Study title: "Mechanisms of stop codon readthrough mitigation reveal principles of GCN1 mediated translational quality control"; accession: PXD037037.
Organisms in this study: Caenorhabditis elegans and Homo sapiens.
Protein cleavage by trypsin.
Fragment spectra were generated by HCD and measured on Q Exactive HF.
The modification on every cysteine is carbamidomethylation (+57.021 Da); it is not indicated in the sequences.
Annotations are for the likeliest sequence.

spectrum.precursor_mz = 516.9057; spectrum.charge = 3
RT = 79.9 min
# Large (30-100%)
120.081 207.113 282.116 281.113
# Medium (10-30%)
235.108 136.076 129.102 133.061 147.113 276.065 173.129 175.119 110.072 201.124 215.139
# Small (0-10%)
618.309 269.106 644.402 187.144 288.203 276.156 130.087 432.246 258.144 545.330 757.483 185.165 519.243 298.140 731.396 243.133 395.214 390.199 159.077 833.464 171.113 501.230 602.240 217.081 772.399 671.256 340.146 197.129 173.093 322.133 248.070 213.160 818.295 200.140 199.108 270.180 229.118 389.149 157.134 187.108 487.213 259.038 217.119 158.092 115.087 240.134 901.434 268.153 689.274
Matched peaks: y1 +K 147.113; y2 +E 276.156; y3 +N 390.199; y4 +E 519.243; y5 +V 618.309; y6 +L 731.396; b2 +HM 269.106; b3 +A 340.146; b4 +F 487.213; b5 +D 602.240; b6 +S 689.274; y1-H2O 129.102; y1-NH3 130.087; y2-H2O 258.144; y4-H2O 501.230; b3-H2O 322.133; b4-H2O++ 235.108; b6-H2O 671.256; immonium H 110.072; immonium F 120.081
Candidate: HMAFDSELVENEK
Chance of being right: 0.99
Mods: none
Chemical formula: C66H101N17O24S
Backbone bonds with an ion: 11 of 12
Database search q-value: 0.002
Source protein: Spectrin beta chain (sma-1, G5EFW3)
Organism: Caenorhabditis elegans
Precursor neutral mass: 1547.695 Da
Order taken from the database: H1-M2